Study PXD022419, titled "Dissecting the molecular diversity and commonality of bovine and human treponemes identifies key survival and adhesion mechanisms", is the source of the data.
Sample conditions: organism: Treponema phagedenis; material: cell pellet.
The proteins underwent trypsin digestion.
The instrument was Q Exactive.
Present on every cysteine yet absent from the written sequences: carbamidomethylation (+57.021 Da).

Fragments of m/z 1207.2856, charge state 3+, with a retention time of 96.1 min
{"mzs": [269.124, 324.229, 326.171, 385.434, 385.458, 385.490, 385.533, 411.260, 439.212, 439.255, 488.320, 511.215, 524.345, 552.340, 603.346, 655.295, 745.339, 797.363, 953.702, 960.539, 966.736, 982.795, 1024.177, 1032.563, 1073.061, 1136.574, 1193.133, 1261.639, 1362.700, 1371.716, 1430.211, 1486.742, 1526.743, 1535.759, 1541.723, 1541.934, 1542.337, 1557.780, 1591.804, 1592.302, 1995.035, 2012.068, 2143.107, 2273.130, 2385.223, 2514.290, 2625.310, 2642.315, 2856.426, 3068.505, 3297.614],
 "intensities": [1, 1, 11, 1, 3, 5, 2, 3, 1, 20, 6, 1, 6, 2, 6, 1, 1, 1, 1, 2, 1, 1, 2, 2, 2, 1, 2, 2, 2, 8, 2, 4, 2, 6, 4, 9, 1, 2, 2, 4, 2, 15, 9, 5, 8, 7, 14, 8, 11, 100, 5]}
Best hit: LPIDLPDDVQELEMPAVAVSELEEIRDDLTVR (confidence 90%)
Modified residues: none; Chemical formula: C157H259N39O56S; Calculated mass: 3618.8339 Da; Mass error: +0.3 ppm; Cleavages seen: 12 of 31; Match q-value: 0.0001; Source protein: V-type ATP synthase subunit I (atpI, A0A0B7GQ65); Position in protein: 173-204; Residues the ladder does not order: L1-I3, P6-D7, D8-V9, P15-D27, L29-R32
Peak assignments: 488.320 = y4; 603.346 = y5; 2012.068 = y18; 2143.107 = y19; 1136.574 = y20²⁺; 2385.223 = y21; 2514.290 = y22; 2642.315 = y23; 2856.426 = y25; 3068.505 = y27; 324.229 = b3; 439.255 = b4; 552.340 = b5; 1557.780 = y13-NH3; 1995.035 = y18-NH3; 2625.310 = y23-NH3; 1362.700 = y24-NH3²⁺; 411.260 = a4; 524.345 = a5; 326.171 = int(PID)